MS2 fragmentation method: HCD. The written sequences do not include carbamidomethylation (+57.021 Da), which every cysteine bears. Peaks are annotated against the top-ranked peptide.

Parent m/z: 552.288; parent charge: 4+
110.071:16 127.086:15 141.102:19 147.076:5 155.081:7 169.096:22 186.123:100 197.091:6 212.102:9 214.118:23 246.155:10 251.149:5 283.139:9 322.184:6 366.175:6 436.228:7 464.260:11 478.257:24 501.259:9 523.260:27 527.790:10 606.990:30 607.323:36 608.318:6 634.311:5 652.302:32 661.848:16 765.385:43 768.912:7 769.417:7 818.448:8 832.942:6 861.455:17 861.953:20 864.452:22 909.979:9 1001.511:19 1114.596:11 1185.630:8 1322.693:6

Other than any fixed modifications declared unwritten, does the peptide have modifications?
Negative.

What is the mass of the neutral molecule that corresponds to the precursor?
First m/z − 1.00728, then × 4: 2205.123 Da.

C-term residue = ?
Arginine, i.e. R.

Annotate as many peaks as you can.
322.184 is y2 +FR, 436.228 is y4 +GG, 523.260 is y5 +S, 652.302 is y6 +E, 765.385 is y7 +L, 864.452 is y8 +V, 1001.511 is y9 +H, 501.259 is y9^2, 1114.596 is y10 +L, 1185.630 is y11 +A, 1322.693 is y12 +H, 661.848 is y12^2, 768.912 is y14^2 +TI, 832.942 is y16^2 +GA, 861.455 is y17^2 +G, 909.979 is y18^2 +P, 606.990 is y18^3, 214.118 is b2 +NV, 197.091 is b2-NH3, 283.139 is b3-H2O, 186.123 is a2, 127.086 is internal-PG-CO, 155.081 is internal-PG, 212.102 is internal-PGG, 251.149 is internal-IH, 110.071 is immonium H, 607.323 is y18^3 13C, 769.417 is y14^2 13C, 861.953 is y17^2 13C

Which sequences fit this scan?
NVSSPGGATIHALHVLESGGFR, 99%

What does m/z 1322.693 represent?
Peak at m/z 1322.693, assigned y12: the last 12 residues (HALHVLESGGFR), charge 1+.

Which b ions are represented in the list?
b2.

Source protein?
Pyrroline-5-carboxylate reductase 1, mitochondrial (PYCR1, P32322), residues 230 to 251.

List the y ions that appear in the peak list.
y2, y4, y5, y6, y7, y8, y9, y10, y11, y12, y14, y16, y17 and y18.